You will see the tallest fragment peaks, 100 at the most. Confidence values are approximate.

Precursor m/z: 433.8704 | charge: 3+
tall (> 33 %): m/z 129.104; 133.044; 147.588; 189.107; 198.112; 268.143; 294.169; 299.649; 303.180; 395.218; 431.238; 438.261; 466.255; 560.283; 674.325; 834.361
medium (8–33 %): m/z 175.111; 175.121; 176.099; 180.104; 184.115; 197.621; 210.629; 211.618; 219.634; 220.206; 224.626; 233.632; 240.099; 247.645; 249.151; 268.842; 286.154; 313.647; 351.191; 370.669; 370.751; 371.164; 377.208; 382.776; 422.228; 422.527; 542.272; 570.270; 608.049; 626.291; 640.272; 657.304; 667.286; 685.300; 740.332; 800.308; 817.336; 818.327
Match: RHTAC(cam)NEQQR
Confidence: 0.99
Modified residues: carbamidomethylation on C5
Chemical formula: C49H82N22O18S
Precursor mass error: -0.3 ppm
Share of listed intensity explained: 67%
Cleavages seen: 8 of 9
Residues whose order the peaks leave open: R1-H2
Marked peaks: Imm-C(cam) 133.044, b2^2 147.588, y1 175.121, b3-H2O^2 189.107, b3^2 198.112, b4-H2O^2 224.626, b4^2 233.632, y2-NH3 286.154, b2 294.169, y2 303.180, b5^2 313.647, b6^2 370.669, b3-H2O 377.208, b3 395.218, y3 431.238, a4 438.261, b4 466.255, y4-H2O 542.272, y4 560.283, b5 626.291, y5-NH3 657.304, y5 674.325, b6 740.332, y6-NH3 817.336, y6 834.361

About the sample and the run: The proteins underwent trypsin digestion. Measured on Orbitrap Exploris 480 (HCD).